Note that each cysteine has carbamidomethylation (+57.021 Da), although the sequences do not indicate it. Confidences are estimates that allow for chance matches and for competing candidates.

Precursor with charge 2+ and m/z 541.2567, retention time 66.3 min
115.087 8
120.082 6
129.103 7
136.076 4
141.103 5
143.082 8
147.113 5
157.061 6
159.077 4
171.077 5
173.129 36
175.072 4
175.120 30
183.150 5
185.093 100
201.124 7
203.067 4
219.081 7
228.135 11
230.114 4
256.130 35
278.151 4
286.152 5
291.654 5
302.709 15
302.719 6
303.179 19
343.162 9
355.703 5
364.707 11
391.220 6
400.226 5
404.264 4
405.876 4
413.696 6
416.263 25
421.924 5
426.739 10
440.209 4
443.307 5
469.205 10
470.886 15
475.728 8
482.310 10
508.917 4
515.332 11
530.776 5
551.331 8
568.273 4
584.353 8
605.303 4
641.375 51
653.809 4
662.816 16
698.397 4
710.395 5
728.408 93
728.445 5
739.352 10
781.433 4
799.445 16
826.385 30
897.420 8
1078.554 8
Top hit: [+42.0106]-AAASGS[+79.9663]VLQR
Confidence: 99%
Mods: acetylation on the N-terminus and phosphorylation on S6
Molecular formula: C41H73N14O18P
Calculated mass: 1080.4965 Da
Share of listed intensity explained: 67%
Bonds covered: 7 of 9
Organism: Homo sapiens
Order not shown by the fragments: A1-A2, G5-S6
Matched peaks: [(175.120, "y1+"), (303.179, "y2+"), (416.263, "y3+"), (515.332, "y4+"), (739.352, "y6+"), (826.385, "y7+"), (413.696, "y7++"), (897.420, "y8+"), (185.093, "b2+"), (256.130, "b3+"), (343.162, "b4+"), (286.152, "y2-NH3+"), (584.353, "y5-H3PO4+"), (641.375, "y6-H3PO4+"), (728.408, "y7-H3PO4+"), (364.707, "y7-H3PO4++"), (799.445, "y8-H3PO4+"), (400.226, "y8-H3PO4++"), (440.209, "y8-H2O++"), (475.728, "y9-H2O++"), (469.205, "b6-H3PO4+"), (568.273, "b7-H3PO4+"), (228.135, "a3+"), (115.087, "internal-AA-CO"), (143.082, "internal-AA"), (159.077, "internal-AS"), (230.114, "internal-AAS")]

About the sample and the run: Source organism: Homo sapiens. The sample: material: brain tissue, perirhinal cortex; clinical group: Alzheimer's disease (Braak stage III-IV); extract: Fe(III)-IMAC phosphopeptide enrichment. For digestion, trypsin was used. Instrument: Q Exactive HF, HCD.